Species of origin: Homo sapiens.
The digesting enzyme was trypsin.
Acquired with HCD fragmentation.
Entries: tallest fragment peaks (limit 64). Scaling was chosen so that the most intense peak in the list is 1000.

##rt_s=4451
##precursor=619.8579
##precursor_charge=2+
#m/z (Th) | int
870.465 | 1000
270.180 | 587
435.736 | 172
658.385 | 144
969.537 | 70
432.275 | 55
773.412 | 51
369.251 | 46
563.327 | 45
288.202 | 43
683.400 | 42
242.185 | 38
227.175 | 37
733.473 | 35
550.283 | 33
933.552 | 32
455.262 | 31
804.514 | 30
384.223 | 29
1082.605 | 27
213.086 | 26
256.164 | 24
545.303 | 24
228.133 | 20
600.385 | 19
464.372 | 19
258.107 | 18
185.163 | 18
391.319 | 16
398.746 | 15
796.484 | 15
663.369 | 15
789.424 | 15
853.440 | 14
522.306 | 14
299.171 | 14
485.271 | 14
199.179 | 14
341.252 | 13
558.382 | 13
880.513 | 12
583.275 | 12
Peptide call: (carb)-LLVPDIQEIR (very high, 99%)
Modified residues: carbamylation on the N-terminus | Molecular formula: C55H95N15O17 | Precursor mass error: -1.4 ppm | Share of listed intensity explained: 78% | Backbone bonds with an ion: 6 of 9 | Protein match: Kinesin-like protein KIF1A (KIF1A, Q12756) | Protein positions: 1562-1571 | Species: Homo sapiens | Order not fixed by the main ion series: L1-L2, Q7-E8, I9-R10
Fragment assignments:
| m/z | ion |
|---|---|
| 213.09 | int(PD) |
| 242.19 | a2 |
| 258.11 | int(QE) |
| 270.18 | b2 |
| 288.20 | y2 |
| 341.25 | a3 |
| 369.25 | b3 |
| 435.74 | y7^2 |
| 485.27 | y8^2 |
| 545.30 | y4 |
| 658.39 | y5 |
| 773.41 | y6 |
| 853.44 | y7-NH3 |
| 870.47 | y7 |
| 969.54 | y8 |